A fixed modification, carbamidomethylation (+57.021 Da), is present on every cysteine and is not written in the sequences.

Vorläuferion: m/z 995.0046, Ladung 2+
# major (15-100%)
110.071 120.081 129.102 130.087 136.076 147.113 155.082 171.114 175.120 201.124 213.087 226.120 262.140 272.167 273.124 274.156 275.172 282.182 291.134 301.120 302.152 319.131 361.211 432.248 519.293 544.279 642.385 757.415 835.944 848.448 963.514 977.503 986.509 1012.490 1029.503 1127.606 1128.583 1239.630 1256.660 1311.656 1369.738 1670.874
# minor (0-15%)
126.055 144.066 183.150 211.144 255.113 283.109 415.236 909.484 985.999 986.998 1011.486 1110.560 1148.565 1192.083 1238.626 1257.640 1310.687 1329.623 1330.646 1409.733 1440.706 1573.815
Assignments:
y(1) +K: 147.113
y(2) +D: 262.140
y(3) +V: 361.211
y(4) +A: 432.248
y(6) +PL: 642.385
y(7) +D: 757.415
y(10) +NQK: 1127.606
y(11) +E: 1256.660
y(12) +L: 1369.738
y(14) +GF: 1573.815
y(15) +P: 1670.874
y(15)^2: 835.944
y(16)^2 +F: 909.484
b(2) +[+42.0106]-EF: 319.131
y(1)-H2O: 129.102
y(1)-NH3: 130.087
y(10)-NH3: 1110.560
y(11)-H2O: 1238.626
y(11)-NH3: 1239.630
b(2)-H2O: 301.120
b(11)-H2O: 1329.623
a(1): 144.066
a(2): 291.134
parent-H2O^2: 985.999
PG internal: 155.082
AV internal: 171.114
PL-CO internal: 183.150
PL internal: 211.144
DP internal: 213.087
PLA internal: 282.182
FPG internal: 302.152
PGFL internal: 415.236
PGFLE internal: 544.279
Imm-F: 120.081
parent-H2O^2 13C: 986.509
Best match: [+42.0106]-EFPGFLENQKDPLAVDK, fair, 80%
Measured neutral mass: 1987.995 Da

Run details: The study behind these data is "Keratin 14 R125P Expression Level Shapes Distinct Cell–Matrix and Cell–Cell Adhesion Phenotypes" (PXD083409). Biological source: Homo sapiens. Sample conditions: material: integrin adhesion complexes from keratinocytes; time: 72 h culture; extract: DTBP-crosslinked integrin adhesion complex isolation, in-gel trypsin digestion. Digestion protease: trypsin. Mass spectrometer: Q Exactive HF.